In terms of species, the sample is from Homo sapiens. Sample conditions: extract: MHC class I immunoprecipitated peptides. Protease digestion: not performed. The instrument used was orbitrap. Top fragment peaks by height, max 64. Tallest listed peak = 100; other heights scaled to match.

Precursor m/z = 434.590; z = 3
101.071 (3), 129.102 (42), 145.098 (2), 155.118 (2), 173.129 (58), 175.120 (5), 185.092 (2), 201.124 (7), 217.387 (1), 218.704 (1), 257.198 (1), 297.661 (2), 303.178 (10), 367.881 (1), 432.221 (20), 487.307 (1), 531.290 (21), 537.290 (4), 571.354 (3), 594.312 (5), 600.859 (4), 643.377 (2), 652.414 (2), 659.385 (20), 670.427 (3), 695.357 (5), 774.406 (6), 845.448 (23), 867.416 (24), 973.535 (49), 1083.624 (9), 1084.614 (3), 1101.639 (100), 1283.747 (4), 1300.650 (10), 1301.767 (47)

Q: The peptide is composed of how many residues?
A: 11 residues long.

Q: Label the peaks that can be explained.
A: 175.120 -> y1; 303.178 -> y2; 432.221 -> y3; 531.290 -> y4; 659.385 -> y5; 774.406 -> y6; 845.448 -> y7; 973.535 -> y8; 1101.639 -> y9; 600.859 -> y10^2; 201.124 -> b2; 643.377 -> b6; 1083.624 -> y9-H2O; 1084.614 -> y9-NH3; 173.129 -> a2; 257.198 -> int KK; 101.071 -> immonium Q

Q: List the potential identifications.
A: TVKKADKVEQR (very strong)

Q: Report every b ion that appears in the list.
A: b2 and b6.

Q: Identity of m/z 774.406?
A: The peak at m/z 774.406 is assigned to y6, which represents the last 6 residues (DKVEQR), charge 1+.

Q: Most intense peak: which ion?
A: The peak at m/z 1101.639 is y9: the last 9 residues (KKADKVEQR), charge 1+.